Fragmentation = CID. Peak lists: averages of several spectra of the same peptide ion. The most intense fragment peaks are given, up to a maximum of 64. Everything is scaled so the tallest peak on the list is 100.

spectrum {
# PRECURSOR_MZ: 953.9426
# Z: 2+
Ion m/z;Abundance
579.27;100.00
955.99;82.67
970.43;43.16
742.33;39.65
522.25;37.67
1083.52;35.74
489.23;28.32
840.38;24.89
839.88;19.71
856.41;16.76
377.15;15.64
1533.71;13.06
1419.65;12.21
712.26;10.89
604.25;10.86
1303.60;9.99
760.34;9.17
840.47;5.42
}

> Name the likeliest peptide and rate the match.
DIM[+15.9949]LDGYIDLYGPYDK
Chance of being right: 0.99

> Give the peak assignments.
522.25 → y4
579.27 → y5
742.33 → y6
970.43 → y8
1083.52 → y9
1303.60 → y11
839.88 → y14(2+)
489.23 → b4
604.25 → b5
760.34 → b7-CH4SO
840.38 → y14(2+)+i

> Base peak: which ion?
The annotation at m/z 579.27 is y5, which stands for the last 5 residues (GPYDK), charge 1+.

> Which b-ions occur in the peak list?
b4 and b5.

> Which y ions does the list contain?
y4, y5, y6, y8, y9, y11 and y14.

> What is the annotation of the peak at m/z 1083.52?
What appears at m/z 1083.52 is y9, namely the last 9 residues (IDLYGPYDK), charge 1+.